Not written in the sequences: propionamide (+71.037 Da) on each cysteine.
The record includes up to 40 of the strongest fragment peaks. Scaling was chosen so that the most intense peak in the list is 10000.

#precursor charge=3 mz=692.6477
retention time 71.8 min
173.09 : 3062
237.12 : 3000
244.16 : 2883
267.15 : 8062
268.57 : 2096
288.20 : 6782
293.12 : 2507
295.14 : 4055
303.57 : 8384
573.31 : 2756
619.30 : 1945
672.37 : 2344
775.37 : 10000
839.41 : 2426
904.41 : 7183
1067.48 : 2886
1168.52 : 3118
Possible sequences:
1. SSTDWALFTYEGNSNDIR, probability 0.90
Chemical formula: C90H130N24O33
Monoisotopic mass: 2074.9232 Da
Precursor mass error: -0.9 ppm
Share of listed intensity explained: 44%
Backbone bonds with an ion: 5 of 17
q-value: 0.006
Protein's organism: Bos taurus
Neutral mass: 2074.921 Da
Explained peaks: 288.20 y2, 775.37 y7, 904.41 y8, 1067.48 y9, 1168.52 y10, 293.12 int YE

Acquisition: The sample is from Bos taurus. Sample conditions: strain: German Holstein; material: kidney cortex and medulla; medium: total mixed ration, 15% crude protein. The sample was digested using trypsin. What were the spectra measured on? Q Exactive HF.